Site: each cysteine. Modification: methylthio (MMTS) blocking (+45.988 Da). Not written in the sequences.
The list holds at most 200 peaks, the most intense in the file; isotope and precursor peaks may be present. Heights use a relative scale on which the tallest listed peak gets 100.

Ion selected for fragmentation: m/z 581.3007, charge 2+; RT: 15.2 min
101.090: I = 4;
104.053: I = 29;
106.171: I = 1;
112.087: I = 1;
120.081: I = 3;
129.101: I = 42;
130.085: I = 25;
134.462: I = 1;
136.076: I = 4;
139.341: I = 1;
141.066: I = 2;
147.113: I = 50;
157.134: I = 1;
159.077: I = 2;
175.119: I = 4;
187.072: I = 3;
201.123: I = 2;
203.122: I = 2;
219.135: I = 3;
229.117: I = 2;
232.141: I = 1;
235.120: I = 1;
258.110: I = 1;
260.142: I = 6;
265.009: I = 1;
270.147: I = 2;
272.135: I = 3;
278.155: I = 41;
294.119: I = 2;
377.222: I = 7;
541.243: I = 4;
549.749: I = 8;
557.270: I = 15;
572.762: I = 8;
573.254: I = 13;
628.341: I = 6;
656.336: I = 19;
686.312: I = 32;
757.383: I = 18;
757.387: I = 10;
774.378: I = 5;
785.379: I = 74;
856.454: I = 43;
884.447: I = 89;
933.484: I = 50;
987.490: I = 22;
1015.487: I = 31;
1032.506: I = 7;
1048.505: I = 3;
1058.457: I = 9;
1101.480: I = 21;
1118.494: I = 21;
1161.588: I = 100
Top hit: LDGRDEVVMK
Estimated probability: 99%
Calculated mass: 1160.5860 Da | Error: +0.8 ppm | Backbone bonds with an ion: 7 of 9 | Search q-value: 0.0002 | Measured neutral mass: 1160.587 Da | Residues whose order the peaks leave open: G3-D5
Interpreted peaks: 104.053 is Imm-M; 112.087 is Imm-R-NH3; 129.101 is y1-H2O; 130.085 is y1-NH3; 147.113 is y1; 201.123 is a2; 229.117 is b2; 260.142 is y2-H2O; 272.135 is RD internal; 278.155 is y2; 377.222 is y3; 557.270 is b5; 686.312 is b6; 757.383 is a7; 785.379 is b7; 856.454 is a8; 884.447 is b8; 933.484 is y8; 987.490 is a9; 1015.487 is b9; 1048.505 is y9; 1161.588 is precursor

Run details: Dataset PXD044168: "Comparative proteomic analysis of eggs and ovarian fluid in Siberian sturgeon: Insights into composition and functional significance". The sample originates from Acipenser baerii. Enzyme: trypsin. Analysis was carried out on Orbitrap Exploris 480.